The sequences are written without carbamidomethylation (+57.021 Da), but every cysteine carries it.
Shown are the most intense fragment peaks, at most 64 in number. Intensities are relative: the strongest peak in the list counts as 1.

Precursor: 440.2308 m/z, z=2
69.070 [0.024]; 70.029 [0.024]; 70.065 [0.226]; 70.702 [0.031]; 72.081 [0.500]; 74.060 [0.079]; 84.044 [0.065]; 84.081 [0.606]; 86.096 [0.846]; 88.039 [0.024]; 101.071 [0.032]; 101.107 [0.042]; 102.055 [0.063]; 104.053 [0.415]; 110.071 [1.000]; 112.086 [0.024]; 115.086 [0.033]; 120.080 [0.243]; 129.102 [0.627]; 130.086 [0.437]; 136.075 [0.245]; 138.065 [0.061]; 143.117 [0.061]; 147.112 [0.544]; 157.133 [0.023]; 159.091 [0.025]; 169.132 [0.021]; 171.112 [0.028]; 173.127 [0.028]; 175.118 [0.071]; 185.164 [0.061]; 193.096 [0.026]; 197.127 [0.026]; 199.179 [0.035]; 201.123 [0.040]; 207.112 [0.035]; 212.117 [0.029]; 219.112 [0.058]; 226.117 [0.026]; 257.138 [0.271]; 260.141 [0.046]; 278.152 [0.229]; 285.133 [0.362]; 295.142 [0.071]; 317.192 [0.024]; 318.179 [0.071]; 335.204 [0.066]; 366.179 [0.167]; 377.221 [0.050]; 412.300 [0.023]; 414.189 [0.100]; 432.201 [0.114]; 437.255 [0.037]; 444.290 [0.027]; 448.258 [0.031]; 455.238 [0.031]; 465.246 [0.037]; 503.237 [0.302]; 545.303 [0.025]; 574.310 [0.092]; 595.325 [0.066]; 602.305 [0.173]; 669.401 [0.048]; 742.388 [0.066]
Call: HFFAVMK (confidence 0.99)
Calculated mass: 878.4473 Da; Precursor error: -0.3 ppm; Cleavages seen: 6 of 6; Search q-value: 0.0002; Measured neutral mass: 878.447 Da; Residues whose order the peaks leave open: none
Fragment ions: 72.08 is imm. V | 84.08 is imm. K-NH3 | 101.11 is imm. K | 104.05 is imm. M | 110.07 is imm. H | 120.08 is imm. F | 129.10 is y1-H2O | 130.09 is y1-NH3 | 143.12 is AV-CO internal | 147.11 is y1 | 171.11 is AV internal | 219.11 is FA internal | 257.14 is a2 | 260.14 is y2-H2O | 278.15 is y2 | 285.13 is b2 | 295.14 is FF internal | 318.18 is FAV internal | 366.18 is FFA internal | 377.22 is y3 | 414.19 is b3-H2O | 432.20 is b3 | 448.26 is y4 | 465.25 is FFAV internal | 503.24 is b4 | 574.31 is a5 | 595.33 is y5 | 602.31 is b5 | 742.39 is y6

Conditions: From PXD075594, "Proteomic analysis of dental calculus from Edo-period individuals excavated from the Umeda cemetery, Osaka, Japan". Experimental condition: organism: Homo sapiens; material: dental calculus (archaeological). Digestion enzyme: trypsin. Peptides were fragmented with HCD and the spectra were recorded on Q Exactive Plus.